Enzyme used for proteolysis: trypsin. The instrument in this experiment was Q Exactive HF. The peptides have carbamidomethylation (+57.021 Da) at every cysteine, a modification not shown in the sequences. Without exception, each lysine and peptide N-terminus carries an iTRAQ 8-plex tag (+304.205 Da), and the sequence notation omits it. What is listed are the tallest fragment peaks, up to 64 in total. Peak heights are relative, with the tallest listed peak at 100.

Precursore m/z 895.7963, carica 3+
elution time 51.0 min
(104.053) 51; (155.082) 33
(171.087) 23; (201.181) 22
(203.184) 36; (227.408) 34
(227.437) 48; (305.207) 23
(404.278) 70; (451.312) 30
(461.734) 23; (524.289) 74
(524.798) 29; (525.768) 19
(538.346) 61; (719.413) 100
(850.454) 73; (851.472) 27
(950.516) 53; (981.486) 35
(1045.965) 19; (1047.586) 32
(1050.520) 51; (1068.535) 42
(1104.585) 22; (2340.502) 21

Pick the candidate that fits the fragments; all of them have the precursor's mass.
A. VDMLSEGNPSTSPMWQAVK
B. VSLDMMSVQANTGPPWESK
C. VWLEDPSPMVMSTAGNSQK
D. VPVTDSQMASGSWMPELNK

VSLDMMSVQANTGPPWESK, choice B. In terms of matched b and y ions, the counts are 3 for A, 11 for B, 2 for C and 2 for D.

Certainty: 0.99
Peak identities:
mz,ion
104.053,imm. M
155.082,int. GP
404.278,b1
451.312,y1
524.289,y6²⁺
538.346,y2
719.413,b4
850.454,b5
950.516,y5
981.486,b6
1047.586,y6
1050.520,b7-H2O
1068.535,b7
1104.585,y7